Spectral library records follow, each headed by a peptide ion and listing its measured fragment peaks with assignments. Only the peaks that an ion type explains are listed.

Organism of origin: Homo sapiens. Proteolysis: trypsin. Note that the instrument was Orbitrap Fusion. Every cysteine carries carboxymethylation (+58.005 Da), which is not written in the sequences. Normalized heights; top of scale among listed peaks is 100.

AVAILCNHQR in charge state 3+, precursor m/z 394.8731
110.071 37 H immonium
143.118 100 a2
157.133 81 internal AI-CO
158.094 8 y1-NH3
171.113 24 b2
175.119 18 y1
185.128 17 internal AI
242.149 5 b3
277.644 6 y4(2+)
286.151 6 y2-NH3
303.177 19 y2
349.638 9 y5-NH3(2+)
358.154 10 y5(2+)
406.180 5 y6-NH3(2+)
414.693 13 y6(2+)
440.239 18 y3
537.253 9 y4-NH3
554.281 23 y4
698.275 8 y5-NH3
715.298 78 y5
811.360 12 y6-NH3
828.383 80 y6
Estimated confidence: 99%

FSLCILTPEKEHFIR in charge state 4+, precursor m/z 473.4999
120.081 100 F immonium
173.128 37 internal SL-CO
175.118 31 y1
199.108 21 internal TP
201.125 18 internal SL
207.113 22 a2
217.096 13 b2-H2O
227.103 17 internal PE
247.111 40 internal LC-CO
275.106 30 internal LC
352.527 23 y8(3+)
362.138 14 internal SLC
415.241 20 y6(2+)
435.274 15 y3
470.752 14 y7-H2O(2+)
509.211 13 b4
528.289 72 y8(2+)
572.333 30 y4
578.812 26 y9(2+)
701.375 31 y5
829.472 37 y6
958.509 18 y7
1055.564 14 y8
1056.570 17 y8 13C
Estimated confidence: 99%

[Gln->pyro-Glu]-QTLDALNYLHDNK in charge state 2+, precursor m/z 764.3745
129.102 18 y1-H2O
136.075 18 Y immonium
261.156 24 y2
308.162 28 b3-H2O
376.180 29 y3
441.200 100 b4
512.238 42 b5
626.324 37 y5
903.433 36 y7
1016.509 31 y8
Estimated confidence: 99%